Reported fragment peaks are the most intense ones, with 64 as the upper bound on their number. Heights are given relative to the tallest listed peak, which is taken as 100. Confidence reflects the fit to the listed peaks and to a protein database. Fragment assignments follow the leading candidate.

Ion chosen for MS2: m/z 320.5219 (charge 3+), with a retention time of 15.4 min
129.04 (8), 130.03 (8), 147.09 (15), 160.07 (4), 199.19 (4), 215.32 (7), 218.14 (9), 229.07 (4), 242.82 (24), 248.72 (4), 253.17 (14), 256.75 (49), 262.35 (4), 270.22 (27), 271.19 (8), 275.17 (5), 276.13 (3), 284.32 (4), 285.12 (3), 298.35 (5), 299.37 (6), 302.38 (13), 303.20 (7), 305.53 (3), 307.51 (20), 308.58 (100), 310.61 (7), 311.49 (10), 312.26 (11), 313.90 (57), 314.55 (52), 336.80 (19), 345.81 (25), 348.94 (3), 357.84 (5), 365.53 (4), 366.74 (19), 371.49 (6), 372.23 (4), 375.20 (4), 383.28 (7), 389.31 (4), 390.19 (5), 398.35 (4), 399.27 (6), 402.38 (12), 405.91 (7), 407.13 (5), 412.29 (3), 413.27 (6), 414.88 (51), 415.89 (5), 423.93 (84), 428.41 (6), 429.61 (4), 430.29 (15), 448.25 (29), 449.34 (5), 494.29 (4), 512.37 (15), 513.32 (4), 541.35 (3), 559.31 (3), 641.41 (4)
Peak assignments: 147.09 is y(1), 218.14 is y(2), 448.25 is y(4), 345.81 is y(6)^2, 423.93 is y(7)^2, 270.22 is b(2), 383.28 is b(3), 512.37 is b(4), 256.75 is b(4)^2, 641.41 is b(5), 336.80 is y(6)-H2O^2, 414.88 is y(7)-H2O^2, 253.17 is b(2)-NH3, 312.26 is b(5)-H2O^2, 314.55 is p-H2O^3, 449.34 is y(4)+i, 513.32 is b(4)+i
Sequence: IRLEETAK (near certain)
Molecular formula: C41H74N12O14
Calculated monoisotopic mass: 958.5447 Da
Error: -0.9 ppm
Intensity explained: 48%
Bonds covered: 7 of 7
Precursor neutral mass: 958.544 Da
Residues whose order the peaks leave open: none

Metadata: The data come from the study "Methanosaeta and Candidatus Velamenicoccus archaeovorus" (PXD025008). Conditions of this sample: run type: fraction series; organism: Methanosaeta and Candidatus Velamenicoccus archaeovorus (enrichment culture); material: cells; medium: methanogenic medium with limonene as carbon source; fraction: gel slice 10. The proteins had been digested by trypsin. Instrument: LTQ Orbitrap Velos, CID. Fragments were measured at unit resolution, so match them within 0.5 m/z.